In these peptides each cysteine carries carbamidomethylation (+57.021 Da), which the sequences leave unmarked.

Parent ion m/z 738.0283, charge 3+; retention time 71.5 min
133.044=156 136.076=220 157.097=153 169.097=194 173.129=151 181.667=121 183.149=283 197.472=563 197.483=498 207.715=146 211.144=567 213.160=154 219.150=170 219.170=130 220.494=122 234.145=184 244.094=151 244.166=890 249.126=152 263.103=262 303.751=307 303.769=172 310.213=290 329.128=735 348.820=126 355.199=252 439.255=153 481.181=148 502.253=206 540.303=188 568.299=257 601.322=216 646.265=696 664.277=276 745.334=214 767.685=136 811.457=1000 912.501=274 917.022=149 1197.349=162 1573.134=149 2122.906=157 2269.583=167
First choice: PACYATVFDQFTPLVEEPK [high, 90%]
Mods: only the fixed ones; Chemical formula: C102H150N22O31S; Calculated monoisotopic mass: 2211.0558 Da; Precursor error: +3.3 ppm; Matched intensity: 65%; Cleavages seen: 8 of 18; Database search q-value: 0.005; Protein match: Albumin (ALB, A0A3Q2I2E9); Taxon: Equus caballus; Precursor neutral mass: 2211.063 Da
Ion assignments: 133.044 immonium C(cam), 136.076 immonium Y, 169.097 b2, 183.149 int PL-CO, 211.144 int PL, 213.160 int LV, 244.094 int DQ, 244.166 y2, 249.126 int FT, 263.103 int FD, 310.213 int PLV, 329.128 b3, 355.199 y3-H2O, 439.255 int PLVE, 502.253 y4, 568.299 int PLVEE, 601.322 y5, 646.265 b6-H2O, 664.277 b6, 745.334 b7-H2O, 811.457 y7, 912.501 y8

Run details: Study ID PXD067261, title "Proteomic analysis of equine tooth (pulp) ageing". The biological source of the sample is Equus caballus. Sample details: material: dental pulp of cheek tooth; extract: guanidine hydrochloride extract. Proteins were subjected to digestion with trypsin. The data come from Q Exactive HF.